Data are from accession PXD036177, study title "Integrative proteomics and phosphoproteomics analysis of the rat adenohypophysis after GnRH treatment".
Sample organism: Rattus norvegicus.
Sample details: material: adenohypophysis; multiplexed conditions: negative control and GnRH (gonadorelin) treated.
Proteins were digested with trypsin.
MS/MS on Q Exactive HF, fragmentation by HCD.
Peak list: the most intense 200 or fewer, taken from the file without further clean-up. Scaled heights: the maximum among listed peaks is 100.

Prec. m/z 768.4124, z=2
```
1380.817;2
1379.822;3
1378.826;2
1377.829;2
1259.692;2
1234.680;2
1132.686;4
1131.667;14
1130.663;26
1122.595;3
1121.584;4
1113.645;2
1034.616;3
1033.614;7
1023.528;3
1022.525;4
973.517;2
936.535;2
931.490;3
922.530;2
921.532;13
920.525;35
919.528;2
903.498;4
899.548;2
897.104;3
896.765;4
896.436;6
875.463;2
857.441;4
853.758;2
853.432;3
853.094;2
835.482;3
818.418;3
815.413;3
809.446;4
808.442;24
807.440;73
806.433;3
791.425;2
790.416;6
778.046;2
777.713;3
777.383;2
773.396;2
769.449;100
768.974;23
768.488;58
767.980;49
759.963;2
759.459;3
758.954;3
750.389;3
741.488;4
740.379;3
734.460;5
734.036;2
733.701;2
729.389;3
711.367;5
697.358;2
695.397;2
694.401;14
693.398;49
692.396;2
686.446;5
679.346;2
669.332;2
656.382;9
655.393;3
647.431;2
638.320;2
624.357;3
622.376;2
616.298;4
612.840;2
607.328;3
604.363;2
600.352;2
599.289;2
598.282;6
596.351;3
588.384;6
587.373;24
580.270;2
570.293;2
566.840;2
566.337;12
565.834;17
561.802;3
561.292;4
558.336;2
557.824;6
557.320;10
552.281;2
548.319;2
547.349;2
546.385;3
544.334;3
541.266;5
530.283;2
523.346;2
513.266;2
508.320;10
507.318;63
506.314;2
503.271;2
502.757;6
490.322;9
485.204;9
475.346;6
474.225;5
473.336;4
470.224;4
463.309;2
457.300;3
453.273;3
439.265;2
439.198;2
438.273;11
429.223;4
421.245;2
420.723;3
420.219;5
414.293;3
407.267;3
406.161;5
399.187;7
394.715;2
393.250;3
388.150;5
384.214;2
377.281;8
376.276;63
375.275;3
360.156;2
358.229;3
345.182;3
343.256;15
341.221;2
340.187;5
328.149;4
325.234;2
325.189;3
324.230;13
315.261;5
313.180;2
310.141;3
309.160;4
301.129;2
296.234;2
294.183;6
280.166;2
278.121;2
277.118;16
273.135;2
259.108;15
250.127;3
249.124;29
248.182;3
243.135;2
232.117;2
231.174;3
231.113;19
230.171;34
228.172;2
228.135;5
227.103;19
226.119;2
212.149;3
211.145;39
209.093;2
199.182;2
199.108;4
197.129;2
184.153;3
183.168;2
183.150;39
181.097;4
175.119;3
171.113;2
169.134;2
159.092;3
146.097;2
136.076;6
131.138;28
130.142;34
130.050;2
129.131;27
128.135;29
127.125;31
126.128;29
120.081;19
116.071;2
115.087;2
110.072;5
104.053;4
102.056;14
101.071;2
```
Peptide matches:
1. EFEPLLNWMK[TMT6plex], probability 99%
PTMs: a TMT 6/10/11-plex tag on K10
Molecular formula: C70[13C]4H111N14[15N]O18S
Calculated monoisotopic mass: 1534.8057 Da
Precursor error: +3.0 ppm
Matched intensity: 59%
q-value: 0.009
Taxon: Rattus norvegicus
Measured neutral mass: 1534.810 Da
Order not shown by the fragments: E1-F2
Fragment annotation: [(102.056, "a1"), (104.053, "imm. M"), (120.081, "imm. F"), (126.128, "tag reporter"), (127.125, "tag reporter"), (128.135, "tag reporter"), (129.131, "tag reporter"), (130.142, "tag reporter"), (131.138, "tag reporter"), (159.092, "imm. W"), (183.150, "int(PL-CO)"), (184.153, "int(PL-CO)+i"), (199.108, "int(EP-CO)"), (209.093, "int(EP-H2O)"), (211.145, "int(PL)"), (212.149, "int(PL)+i"), (227.103, "int(EP)"), (228.135, "int(LN)"), (230.171, "whole tag"), (231.174, "whole tag+i"), (249.124, "a2"), (250.127, "a2+i"), (259.108, "b2-H2O"), (273.135, "int(NW-CO)"), (277.118, "b2"), (278.121, "b2+i"), (301.129, "int(NW)"), (324.230, "int(PLL)"), (325.234, "int(PLL)+i"), (340.187, "int(EPL)"), (341.221, "int(LLN)"), (376.276, "y1"), (377.281, "y1+i"), (388.150, "b3-H2O"), (406.161, "b3"), (438.273, "int(PLLN)"), (453.273, "int(EPLL)"), (485.204, "b4-H2O"), (507.318, "y2"), (508.320, "y2+i"), (557.320, "y7-NH3^2"), (557.824, "y7-NH3^2+i"), (565.834, "y7^2"), (566.337, "y7^2+i"), (566.840, "y7^2+2i"), (616.298, "b5"), (693.398, "y3"), (694.401, "y3+i"), (711.367, "b6-H2O"), (729.389, "b6"), (790.416, "y4-NH3"), (791.425, "y4-NH3+i"), (807.440, "y4"), (808.442, "y4+i"), (809.446, "y4+2i"), (903.498, "y5-NH3"), (920.525, "y5"), (921.532, "y5+i"), (922.530, "y5+2i"), (1033.614, "y6"), (1034.616, "y6+i"), (1113.645, "y7-NH3"), (1130.663, "y7"), (1131.667, "y7+i")]